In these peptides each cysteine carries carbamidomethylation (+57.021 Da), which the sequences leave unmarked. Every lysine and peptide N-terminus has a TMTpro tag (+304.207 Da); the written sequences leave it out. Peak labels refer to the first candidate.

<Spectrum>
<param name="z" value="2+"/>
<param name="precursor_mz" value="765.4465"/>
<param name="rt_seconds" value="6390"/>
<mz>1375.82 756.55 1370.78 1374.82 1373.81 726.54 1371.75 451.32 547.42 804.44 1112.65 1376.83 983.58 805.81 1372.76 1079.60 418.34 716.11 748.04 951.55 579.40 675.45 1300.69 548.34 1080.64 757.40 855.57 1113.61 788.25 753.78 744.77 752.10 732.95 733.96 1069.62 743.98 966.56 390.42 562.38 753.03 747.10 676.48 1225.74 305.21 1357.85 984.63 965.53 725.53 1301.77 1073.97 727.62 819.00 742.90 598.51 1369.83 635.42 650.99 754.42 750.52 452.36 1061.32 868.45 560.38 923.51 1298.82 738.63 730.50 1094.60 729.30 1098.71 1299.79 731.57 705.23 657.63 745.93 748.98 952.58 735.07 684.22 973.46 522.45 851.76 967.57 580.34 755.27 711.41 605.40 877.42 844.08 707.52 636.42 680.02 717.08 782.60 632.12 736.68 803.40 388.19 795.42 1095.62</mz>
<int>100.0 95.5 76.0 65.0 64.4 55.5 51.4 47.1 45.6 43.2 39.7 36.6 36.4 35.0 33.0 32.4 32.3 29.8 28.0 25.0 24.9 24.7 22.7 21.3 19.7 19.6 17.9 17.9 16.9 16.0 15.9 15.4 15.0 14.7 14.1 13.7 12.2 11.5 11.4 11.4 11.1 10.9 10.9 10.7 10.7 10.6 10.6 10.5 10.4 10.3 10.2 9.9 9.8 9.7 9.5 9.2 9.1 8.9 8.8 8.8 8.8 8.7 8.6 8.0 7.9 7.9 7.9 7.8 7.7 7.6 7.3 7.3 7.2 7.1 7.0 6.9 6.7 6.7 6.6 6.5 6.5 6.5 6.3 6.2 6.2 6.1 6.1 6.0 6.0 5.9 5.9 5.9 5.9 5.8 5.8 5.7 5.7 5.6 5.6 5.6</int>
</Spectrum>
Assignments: y1 at 451.32; y2 at 579.40; y3 at 726.54; y4 at 855.57; y5 at 983.58; y6 at 1112.65; b1 at 418.34; b2 at 547.42; b3 at 675.45; b4 at 804.44; b5 at 951.55; b6 at 1079.60; y2-NH3 at 562.38; y5-H2O at 965.53; y5-NH3 at 966.56; y6-H2O at 1094.60; a1 at 390.42; a5 at 923.51; parent-H2O++ at 756.55; y1 isotope at 452.36; b2 isotope at 548.34; y2 isotope at 580.34; b3 isotope at 676.48; y3 isotope at 727.62; b5 isotope at 952.58; y5-NH3 isotope at 967.57; y5 isotope at 984.63; b6 isotope at 1080.64; y6 isotope at 1113.61
Best match: LEQEFQK
Estimated confidence: confident
Also possible: none found
Modifications: only the fixed ones | Monoisotopic mass: 1528.8746 Da | Precursor error: +2.5 ppm | Intensity explained: 39% | Species: Homo sapiens | Neutral mass: 1528.878 Da | Order not fixed by the main ion series: none

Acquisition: The sample derives from Homo sapiens. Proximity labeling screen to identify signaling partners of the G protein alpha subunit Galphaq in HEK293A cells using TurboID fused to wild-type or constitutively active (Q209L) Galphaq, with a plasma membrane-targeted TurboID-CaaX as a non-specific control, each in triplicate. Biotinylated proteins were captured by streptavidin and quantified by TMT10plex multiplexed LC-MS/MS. Sample conditions: strain: HEK293A; material: cells; extract: streptavidin pulldown of biotinylated proteins; multiplexed conditions: Galphaq(Q209L)-TurboID, Galphaq(wild type)-TurboID, TurboID-CaaX control. Protease for the digest: trypsin. Fragmentation by CID; spectra measured on Orbitrap Fusion. Expect fragment mass errors of up to 0.5 m/z.